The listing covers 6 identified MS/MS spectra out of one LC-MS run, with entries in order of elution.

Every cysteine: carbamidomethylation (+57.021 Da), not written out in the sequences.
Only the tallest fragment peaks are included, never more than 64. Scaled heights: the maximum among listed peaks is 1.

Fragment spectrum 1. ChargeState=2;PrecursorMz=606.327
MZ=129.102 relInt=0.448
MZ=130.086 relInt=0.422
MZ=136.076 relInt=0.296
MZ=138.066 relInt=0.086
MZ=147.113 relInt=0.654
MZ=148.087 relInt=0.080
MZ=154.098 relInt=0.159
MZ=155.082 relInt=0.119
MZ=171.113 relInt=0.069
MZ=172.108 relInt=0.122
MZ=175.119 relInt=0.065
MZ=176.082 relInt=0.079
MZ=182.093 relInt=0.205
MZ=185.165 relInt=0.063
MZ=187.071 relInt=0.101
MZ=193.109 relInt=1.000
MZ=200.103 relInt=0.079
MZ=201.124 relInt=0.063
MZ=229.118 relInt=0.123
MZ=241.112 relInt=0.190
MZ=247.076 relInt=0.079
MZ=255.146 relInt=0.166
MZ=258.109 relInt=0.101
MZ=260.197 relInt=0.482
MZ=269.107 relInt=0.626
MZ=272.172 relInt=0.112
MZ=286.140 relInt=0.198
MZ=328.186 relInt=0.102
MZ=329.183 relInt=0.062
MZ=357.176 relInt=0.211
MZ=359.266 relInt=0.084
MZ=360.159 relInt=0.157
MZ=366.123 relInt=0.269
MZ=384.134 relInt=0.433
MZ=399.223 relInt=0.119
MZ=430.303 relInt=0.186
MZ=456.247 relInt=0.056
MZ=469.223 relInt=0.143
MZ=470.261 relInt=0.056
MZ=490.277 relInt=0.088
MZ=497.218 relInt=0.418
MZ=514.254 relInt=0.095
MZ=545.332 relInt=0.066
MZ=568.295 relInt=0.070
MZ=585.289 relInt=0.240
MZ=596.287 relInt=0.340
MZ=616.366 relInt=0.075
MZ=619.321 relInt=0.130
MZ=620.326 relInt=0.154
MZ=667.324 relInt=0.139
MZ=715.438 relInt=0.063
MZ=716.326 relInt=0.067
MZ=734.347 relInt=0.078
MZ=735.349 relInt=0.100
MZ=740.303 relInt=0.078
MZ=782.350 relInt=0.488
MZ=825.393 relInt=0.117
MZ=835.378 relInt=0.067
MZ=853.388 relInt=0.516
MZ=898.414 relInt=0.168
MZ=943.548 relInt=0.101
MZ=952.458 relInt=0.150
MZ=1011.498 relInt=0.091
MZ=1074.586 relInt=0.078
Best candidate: HMDIVADAVIK (prob. 99%)
Monoisotopic mass: 1210.6380 Da | From protein: Tyrosine phenol-lyase (tpl, Q73NN4)
Marked peaks:
147.113 y1
260.197 y2
359.266 y3
430.303 y4
545.332 y5
616.366 y6
715.438 y7
943.548 y9
1074.586 y10
269.107 b2
384.134 b3
497.218 b4
596.287 b5
667.324 b6
782.350 b7
853.388 b8
952.458 b9
129.102 y1-18
130.086 y1-17
366.123 b3-18
835.378 b8-18
241.112 a2
469.223 a4
568.295 a5
825.393 a8
171.113 int(VA)
187.071 int(AD)
201.124 int(DI-28)
229.118 int(DI)
247.076 int(MD)
258.109 int(ADA)
286.140 int(VAD)
328.186 int(DIV)
357.176 int(VADA)
360.159 int(MDI)
399.223 int(DIVA)

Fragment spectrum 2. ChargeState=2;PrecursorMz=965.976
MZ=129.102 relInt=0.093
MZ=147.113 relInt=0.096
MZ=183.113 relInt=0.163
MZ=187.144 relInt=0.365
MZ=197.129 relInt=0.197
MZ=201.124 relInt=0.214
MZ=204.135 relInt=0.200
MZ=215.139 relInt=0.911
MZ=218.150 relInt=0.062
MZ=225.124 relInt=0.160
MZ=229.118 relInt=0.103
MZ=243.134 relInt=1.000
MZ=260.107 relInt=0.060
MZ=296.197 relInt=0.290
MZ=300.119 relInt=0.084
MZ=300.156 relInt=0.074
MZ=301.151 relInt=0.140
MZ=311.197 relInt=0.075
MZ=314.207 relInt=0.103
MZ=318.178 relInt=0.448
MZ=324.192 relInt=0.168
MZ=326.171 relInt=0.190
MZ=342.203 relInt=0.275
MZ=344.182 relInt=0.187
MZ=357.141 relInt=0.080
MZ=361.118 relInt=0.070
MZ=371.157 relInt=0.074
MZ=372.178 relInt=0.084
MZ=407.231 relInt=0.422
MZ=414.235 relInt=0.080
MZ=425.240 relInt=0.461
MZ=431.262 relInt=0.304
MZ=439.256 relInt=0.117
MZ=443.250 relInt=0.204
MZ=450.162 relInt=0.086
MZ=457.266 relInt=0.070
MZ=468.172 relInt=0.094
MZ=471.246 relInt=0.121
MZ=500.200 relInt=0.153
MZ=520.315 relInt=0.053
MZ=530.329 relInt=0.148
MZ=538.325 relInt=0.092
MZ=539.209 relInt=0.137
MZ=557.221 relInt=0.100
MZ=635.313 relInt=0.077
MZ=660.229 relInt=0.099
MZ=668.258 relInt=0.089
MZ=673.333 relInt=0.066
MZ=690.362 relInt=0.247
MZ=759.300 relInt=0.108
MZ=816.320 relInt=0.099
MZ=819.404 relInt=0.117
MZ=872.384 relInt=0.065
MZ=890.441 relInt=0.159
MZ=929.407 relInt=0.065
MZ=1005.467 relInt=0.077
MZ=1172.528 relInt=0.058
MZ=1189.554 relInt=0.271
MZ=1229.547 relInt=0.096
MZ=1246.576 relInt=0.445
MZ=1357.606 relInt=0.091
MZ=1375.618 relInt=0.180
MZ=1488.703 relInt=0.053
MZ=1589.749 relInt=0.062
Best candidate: ELVTLEGPSDAECVINGK (prob. 99%)
Monoisotopic mass: 1929.9354 Da | From protein: 8-amino-7-oxononanoate synthase (TDE_2194, Q73KM3)
Marked peaks:
147.113 y1
204.135 y2
318.178 y3
431.262 y4
530.329 y5
690.362 y6
819.404 y7
890.441 y8
1005.467 y9
1189.554 y11
1246.576 y12
1375.618 y13
1488.703 y14
1589.749 y15
243.134 b2
342.203 b3
443.250 b4
129.102 y1-18
301.151 y3-17
414.235 y4-17
673.333 y6-17
1172.528 y11-17
1229.547 y12-17
1357.606 y13-18
225.124 b2-18
324.192 b3-18
425.240 b4-18
538.325 b5-18
215.139 a2
314.207 a3
183.113 int(VT-18)
201.124 int(VT)
260.107 int(CV)
300.119 int(PSD)
300.156 int(LEG)
326.171 int(TLE-18)
344.182 int(TLE)
357.141 int(GPSD)
361.118 int(AEC)
371.157 int(EGPS)
500.200 int(PSDAE)
660.229 int(PSDAEC)

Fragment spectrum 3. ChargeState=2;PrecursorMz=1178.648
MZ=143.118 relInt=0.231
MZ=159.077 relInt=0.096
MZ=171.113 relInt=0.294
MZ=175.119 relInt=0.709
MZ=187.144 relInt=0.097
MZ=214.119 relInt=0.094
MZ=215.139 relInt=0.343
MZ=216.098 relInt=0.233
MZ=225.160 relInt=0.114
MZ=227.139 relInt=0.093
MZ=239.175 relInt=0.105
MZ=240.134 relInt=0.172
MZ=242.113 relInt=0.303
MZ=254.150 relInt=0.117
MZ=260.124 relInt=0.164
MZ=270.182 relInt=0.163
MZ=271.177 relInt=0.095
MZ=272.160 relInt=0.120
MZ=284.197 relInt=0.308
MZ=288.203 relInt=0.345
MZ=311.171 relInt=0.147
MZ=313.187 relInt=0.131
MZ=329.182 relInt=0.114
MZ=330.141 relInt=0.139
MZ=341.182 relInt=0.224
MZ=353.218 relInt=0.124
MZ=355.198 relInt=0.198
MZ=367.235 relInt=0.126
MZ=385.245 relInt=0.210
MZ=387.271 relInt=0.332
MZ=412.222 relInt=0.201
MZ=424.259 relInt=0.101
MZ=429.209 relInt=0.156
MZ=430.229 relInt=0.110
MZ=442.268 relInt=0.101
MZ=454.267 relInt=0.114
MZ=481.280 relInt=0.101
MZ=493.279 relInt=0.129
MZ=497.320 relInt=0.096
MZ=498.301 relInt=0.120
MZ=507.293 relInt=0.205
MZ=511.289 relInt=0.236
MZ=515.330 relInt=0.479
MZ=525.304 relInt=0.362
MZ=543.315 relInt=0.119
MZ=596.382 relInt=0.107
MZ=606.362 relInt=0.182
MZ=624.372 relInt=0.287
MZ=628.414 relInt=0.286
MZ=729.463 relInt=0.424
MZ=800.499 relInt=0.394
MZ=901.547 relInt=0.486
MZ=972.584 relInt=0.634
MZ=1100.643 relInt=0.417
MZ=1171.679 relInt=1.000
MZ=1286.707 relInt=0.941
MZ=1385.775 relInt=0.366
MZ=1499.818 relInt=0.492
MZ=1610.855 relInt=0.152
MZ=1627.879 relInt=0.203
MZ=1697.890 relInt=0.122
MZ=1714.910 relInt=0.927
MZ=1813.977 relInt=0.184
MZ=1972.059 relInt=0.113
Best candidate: GLLTGTVSQNVDAQATATLQVLR (prob. 99%)
Monoisotopic mass: 2355.2758 Da | From protein: Galactose/glucose-binding lipoprotein (mglB, Q73KK1)
Marked peaks:
175.119 y1
288.203 y2
387.271 y3
515.330 y4
628.414 y5
729.463 y6
800.499 y7
901.547 y8
972.584 y9
1100.643 y10
1171.679 y11
1286.707 y12
1385.775 y13
1499.818 y14
1627.879 y15
1714.910 y16
1813.977 y17
1972.059 y19
171.113 b2
284.197 b3
385.245 b4
442.268 b5
543.315 b6
271.177 y2-17
497.320 y4-18
498.301 y4-17
1610.855 y15-17
1697.890 y16-17
367.235 b4-18
424.259 b5-18
525.304 b6-18
624.372 b7-18
143.118 a2
159.077 int(TG)
187.144 int(LT-28)
214.119 int(NV)
215.139 int(LT)
216.098 int(SQ)
242.113 int(TGT-18)
254.150 int(LTG-18)
260.124 int(TGT)
272.160 int(LTG)
330.141 int(SQN)
429.209 int(VSQN)

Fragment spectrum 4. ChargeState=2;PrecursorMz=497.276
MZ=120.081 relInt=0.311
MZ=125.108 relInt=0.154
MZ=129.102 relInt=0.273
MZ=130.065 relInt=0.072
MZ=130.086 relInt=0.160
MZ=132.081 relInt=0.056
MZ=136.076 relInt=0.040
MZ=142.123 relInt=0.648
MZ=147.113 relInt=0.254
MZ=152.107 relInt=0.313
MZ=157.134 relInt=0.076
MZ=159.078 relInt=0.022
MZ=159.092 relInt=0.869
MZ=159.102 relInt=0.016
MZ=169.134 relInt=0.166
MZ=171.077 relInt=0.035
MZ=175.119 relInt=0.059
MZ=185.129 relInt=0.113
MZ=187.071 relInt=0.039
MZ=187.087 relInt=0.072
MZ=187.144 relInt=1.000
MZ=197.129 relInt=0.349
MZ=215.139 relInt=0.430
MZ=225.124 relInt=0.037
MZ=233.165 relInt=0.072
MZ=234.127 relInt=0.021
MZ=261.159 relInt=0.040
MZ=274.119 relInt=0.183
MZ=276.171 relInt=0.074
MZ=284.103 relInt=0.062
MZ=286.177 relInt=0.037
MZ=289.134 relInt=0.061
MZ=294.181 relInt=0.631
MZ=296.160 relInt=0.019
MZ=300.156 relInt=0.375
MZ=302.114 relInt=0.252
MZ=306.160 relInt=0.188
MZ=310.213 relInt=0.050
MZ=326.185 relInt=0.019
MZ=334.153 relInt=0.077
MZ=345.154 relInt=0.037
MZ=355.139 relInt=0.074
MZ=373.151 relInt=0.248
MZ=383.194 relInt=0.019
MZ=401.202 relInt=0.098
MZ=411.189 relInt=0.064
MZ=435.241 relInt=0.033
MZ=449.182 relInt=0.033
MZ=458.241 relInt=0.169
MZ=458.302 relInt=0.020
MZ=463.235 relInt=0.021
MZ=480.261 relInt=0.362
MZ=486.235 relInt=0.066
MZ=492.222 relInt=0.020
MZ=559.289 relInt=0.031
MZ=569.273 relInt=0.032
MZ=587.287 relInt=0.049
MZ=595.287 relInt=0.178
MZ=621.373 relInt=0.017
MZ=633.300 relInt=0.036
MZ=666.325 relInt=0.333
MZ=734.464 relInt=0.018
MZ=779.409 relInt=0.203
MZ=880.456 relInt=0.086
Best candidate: LTLADWFK (prob. 99%)
Monoisotopic mass: 992.5331 Da | From protein: Carbon starvation protein CstA, putative (TDE_0012, Q73RS3)
Marked peaks:
147.113 y1
294.181 y2
480.261 y3
595.287 y4
666.325 y5
779.409 y6
880.456 y7
215.139 b2
129.102 y1-18
130.086 y1-17
276.171 y2-18
463.235 y3-17
197.129 b2-18
310.213 b3-18
187.144 a2
157.134 int(LA-28)
185.129 int(LA)
187.071 int(AD)
274.119 int(DW-28)
286.177 int(TLA)
300.156 int(LAD)
302.114 int(DW)
306.160 int(WF-28)
334.153 int(WF)
373.151 int(ADW)
401.202 int(TLAD)
449.182 int(DWF)
486.235 int(LADW)
120.081 imm(F)
159.092 imm(W)

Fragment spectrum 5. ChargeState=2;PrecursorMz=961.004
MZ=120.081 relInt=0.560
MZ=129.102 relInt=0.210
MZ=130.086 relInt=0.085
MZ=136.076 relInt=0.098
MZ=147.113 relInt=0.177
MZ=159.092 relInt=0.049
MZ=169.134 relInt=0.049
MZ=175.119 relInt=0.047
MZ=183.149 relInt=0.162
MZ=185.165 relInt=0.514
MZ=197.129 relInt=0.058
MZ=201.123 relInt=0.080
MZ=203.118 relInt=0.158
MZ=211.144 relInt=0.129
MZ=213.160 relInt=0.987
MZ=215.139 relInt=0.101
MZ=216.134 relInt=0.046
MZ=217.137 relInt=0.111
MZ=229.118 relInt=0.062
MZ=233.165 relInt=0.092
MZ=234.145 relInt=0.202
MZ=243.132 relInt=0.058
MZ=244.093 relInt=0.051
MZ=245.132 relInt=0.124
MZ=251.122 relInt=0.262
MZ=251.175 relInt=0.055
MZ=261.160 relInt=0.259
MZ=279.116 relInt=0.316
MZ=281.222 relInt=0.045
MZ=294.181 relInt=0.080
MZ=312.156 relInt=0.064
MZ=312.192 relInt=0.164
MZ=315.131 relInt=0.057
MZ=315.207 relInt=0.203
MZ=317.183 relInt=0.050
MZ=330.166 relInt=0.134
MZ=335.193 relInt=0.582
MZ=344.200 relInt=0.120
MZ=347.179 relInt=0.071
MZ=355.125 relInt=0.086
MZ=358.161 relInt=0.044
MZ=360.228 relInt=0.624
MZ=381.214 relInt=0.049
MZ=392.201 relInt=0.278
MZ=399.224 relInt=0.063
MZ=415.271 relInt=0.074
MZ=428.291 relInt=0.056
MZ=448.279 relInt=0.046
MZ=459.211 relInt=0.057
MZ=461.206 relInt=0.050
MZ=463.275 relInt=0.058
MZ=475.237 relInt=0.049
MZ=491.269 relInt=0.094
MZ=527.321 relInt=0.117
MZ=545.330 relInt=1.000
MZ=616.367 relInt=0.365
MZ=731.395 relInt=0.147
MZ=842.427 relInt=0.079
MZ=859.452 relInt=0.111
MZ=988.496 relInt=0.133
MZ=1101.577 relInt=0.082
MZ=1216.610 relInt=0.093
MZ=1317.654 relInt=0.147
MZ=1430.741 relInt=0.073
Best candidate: VLFMLTDLEQDAPITSK (prob. 99%)
Monoisotopic mass: 1919.9914 Da | From protein: VWFA domain-containing protein (TDE_0841, Q73PF8)
Marked peaks:
147.113 y1
234.145 y2
335.193 y3
448.279 y4
545.330 y5
616.367 y6
731.395 y7
859.452 y8
988.496 y9
1101.577 y10
1216.610 y11
1317.654 y12
1430.741 y13
213.160 b2
360.228 b3
491.269 b4
129.102 y1-18
130.086 y1-17
216.134 y2-18
317.183 y3-18
527.321 y5-18
842.427 y8-17
185.165 a2
463.275 a4
183.149 int(PI-28)
197.129 int(LT-18)
201.123 int(DL-28)
211.144 int(PI)
215.139 int(LT)
217.137 int(ML-28)
229.118 int(DL)
233.165 int(LF-28)
243.132 int(LE)
244.093 int(QD)
245.132 int(ML)
251.122 int(FM-28)
261.160 int(LF)
279.116 int(FM)
294.181 int(PIT-18)
312.156 int(LTD-18)
312.192 int(PIT)
315.131 int(QDA)
330.166 int(LTD)
358.161 int(DLE)
392.201 int(LFM)
399.224 int(PITS)
459.211 int(TDLE)
461.206 int(MLTD)
120.081 imm(F)

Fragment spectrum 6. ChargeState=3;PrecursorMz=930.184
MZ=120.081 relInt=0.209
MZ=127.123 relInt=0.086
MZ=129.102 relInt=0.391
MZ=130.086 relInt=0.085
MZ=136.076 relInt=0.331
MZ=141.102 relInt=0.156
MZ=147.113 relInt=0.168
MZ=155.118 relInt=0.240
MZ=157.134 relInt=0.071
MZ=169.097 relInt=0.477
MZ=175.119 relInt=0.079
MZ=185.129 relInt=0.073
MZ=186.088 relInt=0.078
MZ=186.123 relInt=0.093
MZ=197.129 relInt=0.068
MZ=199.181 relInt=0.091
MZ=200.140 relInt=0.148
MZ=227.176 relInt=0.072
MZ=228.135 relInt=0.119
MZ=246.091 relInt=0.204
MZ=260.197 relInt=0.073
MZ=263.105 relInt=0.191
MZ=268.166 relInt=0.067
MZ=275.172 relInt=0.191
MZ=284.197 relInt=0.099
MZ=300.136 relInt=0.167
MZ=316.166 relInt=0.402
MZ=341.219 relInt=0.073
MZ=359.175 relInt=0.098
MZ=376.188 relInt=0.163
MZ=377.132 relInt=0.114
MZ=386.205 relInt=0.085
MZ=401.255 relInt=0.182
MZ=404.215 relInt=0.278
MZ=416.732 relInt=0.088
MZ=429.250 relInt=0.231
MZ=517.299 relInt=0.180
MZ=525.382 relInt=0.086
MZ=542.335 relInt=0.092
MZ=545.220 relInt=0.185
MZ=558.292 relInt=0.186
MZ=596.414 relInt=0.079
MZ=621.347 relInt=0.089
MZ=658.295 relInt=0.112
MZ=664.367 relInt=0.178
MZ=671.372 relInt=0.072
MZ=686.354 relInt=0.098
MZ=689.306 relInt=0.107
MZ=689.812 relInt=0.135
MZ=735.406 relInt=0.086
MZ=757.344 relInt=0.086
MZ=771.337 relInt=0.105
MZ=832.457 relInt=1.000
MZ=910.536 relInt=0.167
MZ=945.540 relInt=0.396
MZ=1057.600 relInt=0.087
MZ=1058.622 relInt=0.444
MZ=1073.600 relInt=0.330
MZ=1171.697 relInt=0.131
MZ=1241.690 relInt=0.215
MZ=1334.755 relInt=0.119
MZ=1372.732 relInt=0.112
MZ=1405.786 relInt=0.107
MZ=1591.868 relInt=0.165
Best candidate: KIGLIAGQEYPAMMNIILPAFIEGAK (prob. 90%)
Monoisotopic mass: 2787.5067 Da | From protein: Lipoprotein, putative (TDE_0951, Q73P48)
Marked peaks:
147.113 y1
275.172 y3
404.215 y4
517.299 y5
664.367 y6
735.406 y7
832.457 y8
416.732 y8^2
945.540 y9
1058.622 y10
596.414 b6
910.536 b9
1073.600 b10
1241.690 b12
621.347 b12^2
1372.732 b13
129.102 y1-18
130.086 y1-17
200.140 y2-18
386.205 y4-18
141.102 b3-18^2
157.134 int(IA-28)
169.097 int(PA)
185.129 int(IA)
186.088 int(GQ)
199.181 int(LI-28)
227.176 int(LI)
228.135 int(NI)
246.091 int(MN)
284.197 int(IGL)
300.136 int(PAM)
316.166 int(PAF)
341.219 int(NII)
359.175 int(MNI)
377.132 int(MMN)
429.250 int(LPAF)
545.220 int(PAMMN)
558.292 int(PAFIE)
120.081 imm(F)
136.076 imm(Y)

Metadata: In terms of species, the sample is from Treponema denticola ATCC 35405. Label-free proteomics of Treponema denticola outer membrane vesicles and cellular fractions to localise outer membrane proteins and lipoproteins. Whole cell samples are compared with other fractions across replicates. SDS-PAGE for 6 min, in-gel trypsin digestion, Orbitrap (Q Exactive) LC-MS/MS, label-free quantification with MaxQuant. The sample: strain: ATCC 35405. The protein sample was treated with trypsin for digestion. For these measurements the instrument was Q Exactive and fragmentation was done by HCD.